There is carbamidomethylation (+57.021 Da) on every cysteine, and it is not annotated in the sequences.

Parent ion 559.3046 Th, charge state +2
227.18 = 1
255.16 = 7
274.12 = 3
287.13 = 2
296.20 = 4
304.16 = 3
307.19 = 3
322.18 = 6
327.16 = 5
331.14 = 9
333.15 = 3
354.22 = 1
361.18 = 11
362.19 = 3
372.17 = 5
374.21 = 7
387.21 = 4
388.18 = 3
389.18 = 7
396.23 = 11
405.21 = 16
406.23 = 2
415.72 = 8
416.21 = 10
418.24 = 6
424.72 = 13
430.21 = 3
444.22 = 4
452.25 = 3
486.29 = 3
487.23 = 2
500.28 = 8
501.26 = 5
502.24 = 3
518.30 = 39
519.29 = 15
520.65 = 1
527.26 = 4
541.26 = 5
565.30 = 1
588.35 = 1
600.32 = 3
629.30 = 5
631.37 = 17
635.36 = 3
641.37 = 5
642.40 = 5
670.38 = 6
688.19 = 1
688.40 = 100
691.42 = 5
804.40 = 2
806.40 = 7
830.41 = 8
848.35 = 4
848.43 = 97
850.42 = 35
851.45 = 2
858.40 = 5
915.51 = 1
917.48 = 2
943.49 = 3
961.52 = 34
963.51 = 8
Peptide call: (+43.01)-LLCGLLTER (very likely, 90%)
Modified residues: carbamylation on the N-terminus
Elemental formula: C47H84N14O15S
Intensity explained: 64%
Backbone bonds with an ion: 8 of 8
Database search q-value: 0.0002
From protein: Macrophage migration inhibitory factor (MIF, Q1ZZU7)
Location: 79-87
Protein's organism: Ovis aries
Order not shown by the fragments: none
Marked peaks: 227.18 is LL internal, 274.12 is LC internal, 287.13 is y2-NH3, 304.16 is y2, 307.19 is y5-H2O++, 331.14 is LCG internal, 387.21 is y3-H2O, 388.18 is y3-NH3, 405.21 is y3, 416.21 is y7-NH3++, 424.72 is y7++, 430.21 is b3, 487.23 is b4, 500.28 is y4-H2O, 501.26 is y4-NH3, 518.30 is y4, 600.32 is b5, 631.37 is y5, 670.38 is y6-H2O, 688.40 is y6, 830.41 is y7-H2O, 848.43 is y7, 943.49 is b8, 961.52 is y8

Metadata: Species sampled: Ovis aries. The enzyme used for digestion was trypsin. Spectra were acquired on timsTOF Pro.